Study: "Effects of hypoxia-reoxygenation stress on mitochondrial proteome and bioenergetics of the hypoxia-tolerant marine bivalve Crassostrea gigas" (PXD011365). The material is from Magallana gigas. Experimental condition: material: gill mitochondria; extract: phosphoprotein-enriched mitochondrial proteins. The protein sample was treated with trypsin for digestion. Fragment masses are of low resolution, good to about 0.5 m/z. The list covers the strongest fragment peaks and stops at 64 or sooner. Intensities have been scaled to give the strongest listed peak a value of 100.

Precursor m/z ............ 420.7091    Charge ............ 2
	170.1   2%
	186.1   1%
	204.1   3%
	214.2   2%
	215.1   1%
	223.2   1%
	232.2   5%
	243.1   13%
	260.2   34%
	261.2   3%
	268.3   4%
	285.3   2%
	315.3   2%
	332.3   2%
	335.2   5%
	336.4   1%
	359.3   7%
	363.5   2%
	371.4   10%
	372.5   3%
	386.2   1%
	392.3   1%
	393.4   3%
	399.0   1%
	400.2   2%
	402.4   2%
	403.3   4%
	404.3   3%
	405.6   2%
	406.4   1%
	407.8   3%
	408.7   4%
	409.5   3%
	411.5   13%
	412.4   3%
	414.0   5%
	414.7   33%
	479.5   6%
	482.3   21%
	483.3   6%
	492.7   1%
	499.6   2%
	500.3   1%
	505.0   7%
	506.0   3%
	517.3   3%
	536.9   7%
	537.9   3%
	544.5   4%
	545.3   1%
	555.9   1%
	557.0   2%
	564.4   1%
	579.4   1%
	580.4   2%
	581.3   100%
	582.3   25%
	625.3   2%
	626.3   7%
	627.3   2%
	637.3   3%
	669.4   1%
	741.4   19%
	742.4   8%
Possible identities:
* VC[Carbamidomethyl]VFMGK (prob. 99%)
Mass error: +0.3 ppm; Stretches of unproven order: G6-K7
Fragment ions: 581.3 y5, 260.2 b2, 582.3 y5 M+1, 482.3 y4, 741.4 y6, 411.5 prec-H2O^2, 243.1 b2-NH3, 371.4 y6^2, 742.4 y6 M+1, 359.3 b3, 483.3 y4 M+1, 232.2 a2, 335.2 y3, 204.1 y2, 637.3 b5